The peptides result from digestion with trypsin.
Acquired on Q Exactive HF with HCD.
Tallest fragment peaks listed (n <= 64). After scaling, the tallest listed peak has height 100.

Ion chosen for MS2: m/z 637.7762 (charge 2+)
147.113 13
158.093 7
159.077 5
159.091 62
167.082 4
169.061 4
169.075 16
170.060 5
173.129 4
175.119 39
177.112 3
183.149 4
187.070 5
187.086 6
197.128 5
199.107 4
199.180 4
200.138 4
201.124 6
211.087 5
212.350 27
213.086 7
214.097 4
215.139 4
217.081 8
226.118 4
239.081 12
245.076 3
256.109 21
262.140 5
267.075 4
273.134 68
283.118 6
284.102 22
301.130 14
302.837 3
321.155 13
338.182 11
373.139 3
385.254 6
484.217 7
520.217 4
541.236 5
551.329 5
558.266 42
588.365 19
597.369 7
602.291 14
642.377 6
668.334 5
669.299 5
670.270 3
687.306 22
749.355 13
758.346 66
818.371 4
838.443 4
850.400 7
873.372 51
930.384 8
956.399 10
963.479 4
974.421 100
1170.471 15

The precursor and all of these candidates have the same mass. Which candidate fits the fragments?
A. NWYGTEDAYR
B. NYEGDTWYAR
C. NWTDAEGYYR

The answer is C.

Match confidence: 0.99
Interpreted peaks: 158.093 = y1-NH3; 159.077 = int DA-CO; 159.091 = imm W; 175.119 = y1; 187.070 = int DA; 217.081 = int TD; 273.134 = a2; 283.118 = b2-H2O; 284.102 = b2-NH3; 301.130 = b2; 321.155 = y2-NH3; 338.182 = y2; 484.217 = y3-NH3; 541.236 = y4-NH3; 558.266 = y4; 669.299 = y5-H2O; 687.306 = y5; 758.346 = y6; 873.372 = y7; 974.421 = y8